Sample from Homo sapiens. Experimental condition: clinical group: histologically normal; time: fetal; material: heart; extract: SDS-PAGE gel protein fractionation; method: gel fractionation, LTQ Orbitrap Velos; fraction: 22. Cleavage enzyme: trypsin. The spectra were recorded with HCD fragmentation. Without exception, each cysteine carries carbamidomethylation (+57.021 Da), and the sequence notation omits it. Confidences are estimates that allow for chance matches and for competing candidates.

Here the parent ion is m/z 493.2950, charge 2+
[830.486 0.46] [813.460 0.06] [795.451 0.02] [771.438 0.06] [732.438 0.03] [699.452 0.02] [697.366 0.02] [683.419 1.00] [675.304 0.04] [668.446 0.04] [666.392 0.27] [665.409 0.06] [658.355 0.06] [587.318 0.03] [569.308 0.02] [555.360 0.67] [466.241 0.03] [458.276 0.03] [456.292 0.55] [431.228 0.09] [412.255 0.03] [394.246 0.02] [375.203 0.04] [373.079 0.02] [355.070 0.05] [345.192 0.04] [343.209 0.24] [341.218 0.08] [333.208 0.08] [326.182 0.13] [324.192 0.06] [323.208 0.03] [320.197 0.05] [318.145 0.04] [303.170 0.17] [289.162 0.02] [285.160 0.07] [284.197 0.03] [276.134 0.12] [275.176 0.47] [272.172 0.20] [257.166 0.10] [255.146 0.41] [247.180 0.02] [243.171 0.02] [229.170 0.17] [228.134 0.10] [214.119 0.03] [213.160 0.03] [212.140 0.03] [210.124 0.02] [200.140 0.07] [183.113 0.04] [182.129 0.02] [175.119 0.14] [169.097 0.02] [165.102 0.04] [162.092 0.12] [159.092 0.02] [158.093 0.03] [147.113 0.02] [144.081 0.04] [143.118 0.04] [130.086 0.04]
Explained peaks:
y1: 175.119
y2: 272.172
y3: 343.209
y4: 456.292
y5: 555.360
y6: 683.419
y7: 830.486
b2: 303.170
b3: 431.228
y1-NH3: 158.093
y2-NH3: 255.146
y3-NH3: 326.182
y6-NH3: 666.392
y7-NH3: 813.460
b2-H2O: 285.160
a2: 275.176
int AP: 169.097
int QV-CO: 200.140
int VL: 213.160
int QV: 228.134
int FQ: 276.134
int VLA: 284.197
int QVL: 341.218
int FQV: 375.203
int QVLA: 412.255
What it could be: {"[+42.0106]-LFQVLAPR": 0.99}
PTMs: acetylation on the N-terminus
Formula: C47H76N12O11
Theoretical neutral mass: 984.5757 Da
Matched intensity: 77%
Bonds covered: 7 of 7
Protein match: Large ribosomal subunit protein bL17m (MRPL17, Q9NRX2)
Residues: 89-96
Protein's organism: Homo sapiens
Measured neutral mass: 984.575 Da
Stretches of unproven order: none